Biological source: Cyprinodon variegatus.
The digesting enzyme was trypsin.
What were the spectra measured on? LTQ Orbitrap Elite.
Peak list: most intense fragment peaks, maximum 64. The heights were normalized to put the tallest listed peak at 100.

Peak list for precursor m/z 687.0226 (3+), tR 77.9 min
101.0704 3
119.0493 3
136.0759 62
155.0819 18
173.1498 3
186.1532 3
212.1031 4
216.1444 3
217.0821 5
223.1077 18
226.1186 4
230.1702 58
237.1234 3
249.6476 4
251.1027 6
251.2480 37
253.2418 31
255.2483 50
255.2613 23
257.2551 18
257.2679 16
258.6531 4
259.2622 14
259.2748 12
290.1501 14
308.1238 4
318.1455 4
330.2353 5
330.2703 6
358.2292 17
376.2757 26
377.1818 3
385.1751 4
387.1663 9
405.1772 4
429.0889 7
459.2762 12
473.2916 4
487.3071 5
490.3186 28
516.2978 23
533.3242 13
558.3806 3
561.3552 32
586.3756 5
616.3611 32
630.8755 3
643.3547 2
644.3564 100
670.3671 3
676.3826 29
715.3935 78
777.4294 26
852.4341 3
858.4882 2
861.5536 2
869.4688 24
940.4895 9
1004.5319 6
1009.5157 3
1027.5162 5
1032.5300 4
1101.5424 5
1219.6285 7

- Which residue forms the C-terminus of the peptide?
  Lysine (K)

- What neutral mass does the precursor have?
  2058.046 Da [(m/z − 1.00728) × 3].

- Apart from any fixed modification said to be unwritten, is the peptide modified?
  Yes - a TMT 6/10/11-plex tag on the N-terminus and a TMT 6/10/11-plex tag on K15.

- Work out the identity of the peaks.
  - 101.07: imm(Q)
- 136.08: imm(Y)
- 155.08: int PG
- 217.08: int TD
- 223.11: int YS-CO
- 226.12: int APG
- 230.17: cleaved tag
- 251.10: int YS
- 308.12: int GYS
- 318.15: int PGY
- 330.24: a1
- 358.23: b1
- 376.28: y1
- 405.18: int PGYS
- 459.28: b2
- 473.29: y2-NH3
- 490.32: y2
- 516.30: b3
- 561.36: y3
- 616.36: a4
- 644.36: b4
- 676.38: y4
- 715.39: b5
- 777.43: y5
- 852.43: b7-NH3
- 869.47: b7
- 940.49: y6
- 1004.53: a8
- 1009.52: y7-H2O
- 1027.52: y7
- 1032.53: b8
- 1101.54: b9-H2O

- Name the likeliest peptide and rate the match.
  - (+229.16)-QTGQAPGYSYTDANK(+229.16), 0.99

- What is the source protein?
  Cytochrome c, somatic b (A0A3Q2CAD7), residues 42 to 56.

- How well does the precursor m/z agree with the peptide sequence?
  Calc. m/z 687.0214, error +1.7 ppm.

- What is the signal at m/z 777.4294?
  The peak at m/z 777.4294 is assigned to y5, which represents the last 5 residues (TDANK), charge 1+.